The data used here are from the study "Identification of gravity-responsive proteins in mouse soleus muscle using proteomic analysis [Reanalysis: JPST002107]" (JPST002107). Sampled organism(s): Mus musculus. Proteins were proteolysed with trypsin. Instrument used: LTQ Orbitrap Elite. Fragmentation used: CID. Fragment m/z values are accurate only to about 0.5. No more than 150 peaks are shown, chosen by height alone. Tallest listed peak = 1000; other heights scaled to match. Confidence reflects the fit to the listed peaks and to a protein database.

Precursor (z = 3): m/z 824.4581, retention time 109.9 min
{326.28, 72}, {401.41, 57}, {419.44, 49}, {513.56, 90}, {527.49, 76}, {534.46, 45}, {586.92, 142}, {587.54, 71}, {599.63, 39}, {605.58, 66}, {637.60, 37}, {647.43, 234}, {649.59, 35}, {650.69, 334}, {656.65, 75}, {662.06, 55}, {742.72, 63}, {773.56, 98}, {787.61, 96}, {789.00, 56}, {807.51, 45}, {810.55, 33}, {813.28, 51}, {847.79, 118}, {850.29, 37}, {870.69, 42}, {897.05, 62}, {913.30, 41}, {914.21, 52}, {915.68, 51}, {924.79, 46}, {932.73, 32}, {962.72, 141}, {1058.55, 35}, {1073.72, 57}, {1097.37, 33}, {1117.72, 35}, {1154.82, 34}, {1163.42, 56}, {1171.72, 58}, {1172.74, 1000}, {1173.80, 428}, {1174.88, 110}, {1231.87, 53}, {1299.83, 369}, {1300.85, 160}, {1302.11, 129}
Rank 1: KLSAIMEKGELVPLDTVLDMLR (90%)
PTMs: none | Chemical formula: C109H191N27O33S2 | Calculated mass: 2470.3539 Da | Precursor error: -0.6 ppm | Protein: Adenylate kinase isoenzyme 1 (Ak1, Q9R0Y5) | Position in protein: 56-77 | Measured neutral mass: 2470.352 Da | Order not shown by the fragments: K1-I5, M6-E7, K8-V12, P13-L14, T16-V17, M20-R22
Assignments:
  419.44 y3
  534.46 y4
  647.43 y5
  962.72 y8
  1172.74 y10
  586.92 y10 2+
  850.29 y15 2+
  513.56 b5
  773.56 b7
  1299.83 b12
  650.69 b12 2+
  813.28 b15 2+
  913.30 b17 2+
  1154.82 y10-H2O
  1173.80 y10 iso1
  1300.85 b12 iso1